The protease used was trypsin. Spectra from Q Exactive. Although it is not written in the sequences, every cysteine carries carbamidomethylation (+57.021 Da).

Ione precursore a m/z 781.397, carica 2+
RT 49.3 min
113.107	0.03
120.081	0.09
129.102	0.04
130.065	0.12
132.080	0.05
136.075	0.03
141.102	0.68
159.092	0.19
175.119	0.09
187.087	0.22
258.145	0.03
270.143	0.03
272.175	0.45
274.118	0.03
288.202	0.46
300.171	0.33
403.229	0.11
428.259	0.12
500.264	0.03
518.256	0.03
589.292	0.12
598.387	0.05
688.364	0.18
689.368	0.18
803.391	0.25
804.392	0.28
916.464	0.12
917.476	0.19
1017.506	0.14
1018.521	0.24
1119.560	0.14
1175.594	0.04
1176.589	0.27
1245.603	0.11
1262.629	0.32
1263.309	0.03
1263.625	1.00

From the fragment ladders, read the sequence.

From precursor m/z 781.397 and charge 2+, the neutral mass comes to 1560.779 Da.

y ladder, starting at 19.018 for water plus a proton, read from the C-terminus:
y1 175.119: +156.101 = R
y2 288.202: +113.083 = L/I
y3 403.229: +115.027 = D
y4 518.256: +115.027 = D
y5 589.292: +71.036 = A
y6 688.364: +99.072 = V
y7 803.391: +115.027 = D
y8 916.464: +113.073 = L/I
y9 1017.506: +101.042 = T
y11 1175.594: +158.088 = a gap consistent with A + S, or G + T
y12 1262.629: +87.035 = S
From the final y ion to the full peptide (MH+): 299.16 = a gap consistent with L/I + W

Combined: (299.16 Da)S(158.088 Da)TLDVADDLR. These steps give only the mass of each gap. L is written for L/I.

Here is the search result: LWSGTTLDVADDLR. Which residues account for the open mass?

The gap of 299.16 is LW, calculated 299.163.
The gap of 158.088 is GT, calculated 158.069.
The whole peptide comes to 1560.778 Da, against 1560.779 measured.

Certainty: high, 99%
Marked peaks: W immonium (159.092); y1 (175.119); a2 (272.175); int WS (274.118); y2 (288.202); b2 (300.171); y3 (403.229); y9-H2O²⁺ (500.264); y4 (518.256); y5 (589.292); y6 (688.364); y7 (803.391); y8 (916.464); y9 (1017.506); y11 (1175.594); y12-NH3 (1245.603); y12 (1262.629)